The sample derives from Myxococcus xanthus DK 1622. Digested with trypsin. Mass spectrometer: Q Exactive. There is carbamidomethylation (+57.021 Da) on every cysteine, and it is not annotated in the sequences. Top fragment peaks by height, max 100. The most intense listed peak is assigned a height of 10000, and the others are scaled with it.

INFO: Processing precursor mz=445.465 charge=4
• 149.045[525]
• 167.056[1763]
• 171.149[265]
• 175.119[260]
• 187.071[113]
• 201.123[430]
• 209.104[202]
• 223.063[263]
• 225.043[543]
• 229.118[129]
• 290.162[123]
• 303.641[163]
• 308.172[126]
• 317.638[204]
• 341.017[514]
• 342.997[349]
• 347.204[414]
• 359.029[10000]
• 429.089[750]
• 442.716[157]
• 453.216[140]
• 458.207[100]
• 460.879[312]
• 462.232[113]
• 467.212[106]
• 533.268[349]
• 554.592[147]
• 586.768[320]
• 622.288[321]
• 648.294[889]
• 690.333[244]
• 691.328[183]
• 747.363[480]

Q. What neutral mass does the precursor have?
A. Using (m/z − 1.00728) × 4, the mass is 1777.831 Da.

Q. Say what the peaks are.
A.
| m/z | ion |
|---|---|
| 175.119 | y1 +R |
| 347.204 | y3 +AT |
| 462.232 | y4 +D |
| 533.268 | y5 +A |
| 648.294 | y6 +D |
| 747.363 | y7 +V |
| 442.716 | y8(2+) +H |
| 586.768 | y12(2+) |
| 622.288 | y13(2+) +A |
| 460.879 | y14(3+) +H |
| 229.118 | b2 +VE |
| 201.123 | a2 |

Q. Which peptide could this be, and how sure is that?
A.
  VEGIHASGGSHVDADATR, probability 99%